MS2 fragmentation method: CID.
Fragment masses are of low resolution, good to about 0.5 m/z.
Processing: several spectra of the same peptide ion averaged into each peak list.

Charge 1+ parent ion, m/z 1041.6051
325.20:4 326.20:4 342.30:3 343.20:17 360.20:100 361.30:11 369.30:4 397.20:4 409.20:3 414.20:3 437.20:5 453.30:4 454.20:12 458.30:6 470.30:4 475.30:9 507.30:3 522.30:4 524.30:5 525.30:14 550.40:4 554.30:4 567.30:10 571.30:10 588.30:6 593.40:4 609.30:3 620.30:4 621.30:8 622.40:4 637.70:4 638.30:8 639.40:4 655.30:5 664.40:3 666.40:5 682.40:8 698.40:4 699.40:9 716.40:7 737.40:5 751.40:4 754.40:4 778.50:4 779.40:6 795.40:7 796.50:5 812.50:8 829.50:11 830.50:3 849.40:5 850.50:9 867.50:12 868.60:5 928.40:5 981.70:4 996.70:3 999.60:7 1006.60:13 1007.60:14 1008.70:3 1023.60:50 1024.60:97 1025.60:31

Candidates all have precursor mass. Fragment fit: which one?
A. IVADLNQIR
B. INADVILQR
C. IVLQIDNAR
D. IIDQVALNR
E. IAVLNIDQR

Answer: C

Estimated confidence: firm, 99%
Peaks accounted for:
360.20	y3
1024.60	precursor-NH3
1023.60	precursor-H2O
343.20	y3-NH3
867.50	b8
454.20	b4
829.50	y7
361.30	y3 iso1
567.30	b5
571.30	y5-NH3
475.30	y4
868.60	b8 iso1
830.50	y7 iso1